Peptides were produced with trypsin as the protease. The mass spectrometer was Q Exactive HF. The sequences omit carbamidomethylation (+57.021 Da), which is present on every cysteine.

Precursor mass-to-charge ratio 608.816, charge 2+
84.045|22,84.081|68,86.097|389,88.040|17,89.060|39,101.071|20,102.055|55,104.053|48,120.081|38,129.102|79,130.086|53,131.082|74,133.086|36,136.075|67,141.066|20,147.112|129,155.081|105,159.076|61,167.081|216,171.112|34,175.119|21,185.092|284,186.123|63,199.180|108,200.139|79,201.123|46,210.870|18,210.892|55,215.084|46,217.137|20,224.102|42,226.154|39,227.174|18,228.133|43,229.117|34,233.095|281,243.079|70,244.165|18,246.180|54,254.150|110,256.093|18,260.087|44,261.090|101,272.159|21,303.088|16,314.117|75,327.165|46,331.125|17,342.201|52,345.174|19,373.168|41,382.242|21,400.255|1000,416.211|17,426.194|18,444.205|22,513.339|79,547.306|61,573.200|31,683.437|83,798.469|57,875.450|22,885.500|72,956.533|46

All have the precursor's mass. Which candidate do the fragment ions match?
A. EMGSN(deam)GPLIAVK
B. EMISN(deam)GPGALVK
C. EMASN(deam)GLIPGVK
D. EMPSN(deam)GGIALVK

It's C: EMASN(deam)GLIPGVK. Matches (b and y ions) = 4 for A, 4 for B, 9 for C and 4 for D.

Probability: 0.99
Peak annotations: E-H2O immonium 84.045, K-NH3 immonium 84.081, L/I immonium 86.097, a1 102.055, M immonium 104.053, y1-H2O 129.102, y1-NH3 130.086, internal AS-CO 131.082, internal AS-H2O 141.066, y1 147.112, internal PG 155.081, internal AS 159.076, internal GL 171.112, internal LI-CO 199.180, internal LI 227.174, a2 233.095, b2-H2O 243.079, y2 246.180, internal PGV 254.150, internal SN(deam)G 260.087, b2 261.090, b3-H2O 314.117, internal ASN(deam)G 331.125, internal SN(deam)GL 373.168, y4-H2O 382.242, y4 400.255, y5 513.339, b6-H2O 573.200, y7 683.437, y8 798.469, y9 885.500, y10 956.533